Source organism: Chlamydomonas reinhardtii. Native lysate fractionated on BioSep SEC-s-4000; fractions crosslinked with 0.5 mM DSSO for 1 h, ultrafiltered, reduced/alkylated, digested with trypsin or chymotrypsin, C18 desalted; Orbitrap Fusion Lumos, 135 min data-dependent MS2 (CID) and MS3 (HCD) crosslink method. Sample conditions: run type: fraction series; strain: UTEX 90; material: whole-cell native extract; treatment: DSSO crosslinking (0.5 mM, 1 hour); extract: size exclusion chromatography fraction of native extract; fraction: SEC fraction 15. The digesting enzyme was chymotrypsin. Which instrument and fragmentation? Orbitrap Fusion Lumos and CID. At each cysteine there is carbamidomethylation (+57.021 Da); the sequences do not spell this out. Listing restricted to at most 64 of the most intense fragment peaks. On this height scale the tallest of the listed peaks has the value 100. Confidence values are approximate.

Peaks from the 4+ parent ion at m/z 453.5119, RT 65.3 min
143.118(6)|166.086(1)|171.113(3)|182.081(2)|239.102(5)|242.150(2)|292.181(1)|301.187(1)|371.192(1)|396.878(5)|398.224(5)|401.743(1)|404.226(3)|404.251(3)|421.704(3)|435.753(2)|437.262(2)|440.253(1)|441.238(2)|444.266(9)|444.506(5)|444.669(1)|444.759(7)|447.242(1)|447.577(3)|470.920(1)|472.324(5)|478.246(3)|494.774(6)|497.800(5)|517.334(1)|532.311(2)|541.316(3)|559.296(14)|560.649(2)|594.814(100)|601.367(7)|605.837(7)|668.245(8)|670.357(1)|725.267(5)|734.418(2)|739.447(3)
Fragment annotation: 292.181 y5-H2O++, 301.187 y5++, 404.226 b11+++, 447.242 b12+++, 470.920 b13+++, 472.324 y4+, 497.800 b9++, 532.311 b10-H2O++, 541.316 b10++, 560.649 b15+++, 601.367 y5+, 605.837 b11++, 670.357 b12++
Candidate: KVKLPADLESEEARLL (confidence 0.90)
Elemental formula: C80H139N21O26 | Theoretical neutral mass: 1810.0200 Da | Mass error: -0.8 ppm | Matched intensity: 16% | Protein: Lysine--tRNA ligase (CHLRE_03g160500v5, A8J7C8) | Location: 413-428 | Measured neutral mass: 1810.018 Da | Order not fixed by the main ion series: K1-E9, R14-L15